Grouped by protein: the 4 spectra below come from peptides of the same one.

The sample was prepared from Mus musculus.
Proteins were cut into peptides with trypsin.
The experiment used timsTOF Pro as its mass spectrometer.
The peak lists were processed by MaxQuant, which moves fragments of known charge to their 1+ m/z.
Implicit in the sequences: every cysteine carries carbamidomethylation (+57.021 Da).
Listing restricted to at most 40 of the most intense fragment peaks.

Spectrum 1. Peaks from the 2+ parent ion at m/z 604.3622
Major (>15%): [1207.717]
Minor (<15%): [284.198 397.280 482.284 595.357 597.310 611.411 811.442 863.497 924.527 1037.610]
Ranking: {"GLILK(hib)DHGIR": "90%"}
Peak labels: 284.198 b3, 397.280 b4, 482.284 y4, 595.357 parent-H2O++, 597.310 y5, 611.411 b5, 811.442 y6, 863.497 b7, 924.527 y7, 1037.610 y8, 1207.717 parent

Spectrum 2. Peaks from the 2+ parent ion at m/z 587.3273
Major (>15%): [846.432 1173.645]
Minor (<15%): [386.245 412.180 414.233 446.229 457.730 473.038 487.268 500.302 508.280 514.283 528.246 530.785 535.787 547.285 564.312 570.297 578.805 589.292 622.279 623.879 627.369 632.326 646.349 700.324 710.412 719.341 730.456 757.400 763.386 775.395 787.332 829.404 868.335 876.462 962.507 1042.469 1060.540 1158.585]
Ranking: {"LK(hib)AEVTEAAR": "90%"}
Peak labels: 446.229 y4, 514.283 internal K(hib)AEV, 530.785 y9++, 547.285 y5, 578.805 parent-NH3++, 627.369 b5, 646.349 y6, 710.412 b6-H2O, 775.395 y7, 829.404 y8-NH3, 846.432 y8, 1173.645 parent

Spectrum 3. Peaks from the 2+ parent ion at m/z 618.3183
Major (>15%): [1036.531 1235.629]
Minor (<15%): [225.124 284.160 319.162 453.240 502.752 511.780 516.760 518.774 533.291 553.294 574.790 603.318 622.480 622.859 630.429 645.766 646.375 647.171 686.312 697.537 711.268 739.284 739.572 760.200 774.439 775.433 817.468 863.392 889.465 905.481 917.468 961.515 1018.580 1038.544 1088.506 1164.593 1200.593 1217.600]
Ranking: {"AQFDQLK(hib)DGK": "90%"}
Peak labels: 319.162 y3, 516.760 b8++, 518.774 y8++, 533.291 y4, 646.375 y5, 686.312 b6-NH3, 774.439 y6, 889.465 y7, 917.468 b7, 1036.531 y8, 1164.593 y9, 1235.629 parent

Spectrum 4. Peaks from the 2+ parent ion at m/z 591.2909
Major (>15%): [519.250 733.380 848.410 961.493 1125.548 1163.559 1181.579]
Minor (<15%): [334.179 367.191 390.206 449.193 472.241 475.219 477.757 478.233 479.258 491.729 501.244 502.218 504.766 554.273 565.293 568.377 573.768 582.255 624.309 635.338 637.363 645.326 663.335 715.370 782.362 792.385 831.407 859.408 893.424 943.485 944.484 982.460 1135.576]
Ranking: {"GYLDK(hib)ETNR": "90%"}
Peak labels: 334.179 b3, 367.191 y5++, 390.206 y3, 472.241 y7-H2O++, 501.244 y4-H2O, 502.218 y4-NH3, 519.250 y4, 554.273 y8-NH3++, 635.338 a5, 645.326 b5-H2O, 663.335 b5, 715.370 y5-H2O, 733.380 y5, 792.385 b6, 848.410 y6, 893.424 b7, 943.485 y7-H2O, 944.484 y7-NH3, 961.493 y7, 1181.579 parent

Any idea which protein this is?
Plectin (Plec, Q9QXS1).